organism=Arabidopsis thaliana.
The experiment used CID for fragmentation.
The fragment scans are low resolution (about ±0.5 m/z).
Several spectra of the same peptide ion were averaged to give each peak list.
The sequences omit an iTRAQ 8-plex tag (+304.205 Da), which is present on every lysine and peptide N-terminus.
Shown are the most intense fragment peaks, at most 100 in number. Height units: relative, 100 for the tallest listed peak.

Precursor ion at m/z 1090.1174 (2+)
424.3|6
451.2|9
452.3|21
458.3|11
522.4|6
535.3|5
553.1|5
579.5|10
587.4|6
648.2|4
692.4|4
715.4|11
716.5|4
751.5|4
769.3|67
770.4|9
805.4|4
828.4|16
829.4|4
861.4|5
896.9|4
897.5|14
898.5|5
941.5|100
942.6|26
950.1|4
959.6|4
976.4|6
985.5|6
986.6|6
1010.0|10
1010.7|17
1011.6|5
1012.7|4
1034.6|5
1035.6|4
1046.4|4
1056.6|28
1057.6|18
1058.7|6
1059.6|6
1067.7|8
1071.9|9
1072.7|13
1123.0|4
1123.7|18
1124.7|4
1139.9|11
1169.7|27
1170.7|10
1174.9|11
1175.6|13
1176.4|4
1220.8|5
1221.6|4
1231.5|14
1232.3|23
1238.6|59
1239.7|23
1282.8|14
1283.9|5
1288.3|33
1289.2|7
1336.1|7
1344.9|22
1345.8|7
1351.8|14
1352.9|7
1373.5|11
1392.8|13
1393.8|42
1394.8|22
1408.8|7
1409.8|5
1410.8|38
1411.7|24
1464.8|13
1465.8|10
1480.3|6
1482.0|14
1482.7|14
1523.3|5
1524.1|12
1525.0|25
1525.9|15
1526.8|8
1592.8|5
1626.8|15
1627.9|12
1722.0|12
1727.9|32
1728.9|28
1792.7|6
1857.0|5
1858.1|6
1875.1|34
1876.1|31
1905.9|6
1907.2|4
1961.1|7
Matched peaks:
a1+	424.3
b1+	452.3
y4+	458.3
b2-H2O+	535.3
b2+	553.1
y5+	587.4
y6+	715.4
y6+ isotope	716.5
b4-H2O+	751.5
b4+	769.3
b4+ isotope	770.4
y7+	828.4
y7+ isotope	829.4
b5+	897.5
b5+ isotope	898.5
y8+	941.5
y8+ isotope	942.6
b6+	1010.7
b6+ isotope	1011.6
y9+	1056.6
y9+ isotope	1057.6
b7+	1123.7
b7+ isotope	1124.7
y10+	1169.7
y10+ isotope	1170.7
b8-H2O+	1220.8
b8+	1238.6
b8+ isotope	1239.7
y11+	1282.8
y11+ isotope	1283.9
b9+	1351.8
b9+ isotope	1352.9
y12-H2O+	1392.8
y12-NH3+	1393.8
y12-NH3+ isotope	1394.8
y12+	1410.8
y12+ isotope	1411.7
b10+	1464.8
b10+ isotope	1465.8
b11+	1592.8
y14+	1626.8
y14+ isotope	1627.9
b12+	1722.0
y15+	1727.9
y15+ isotope	1728.9
b14+	1905.9
Rank 1: FTTDQLLDLLQEAIVR
Est. probability: 0.99
Modified residues: only the fixed ones
Theoretical neutral mass: 2178.2203 Da
Bonds covered: 12 of 15
Stretches of unproven order: T3-D4, A13-I14, V15-R16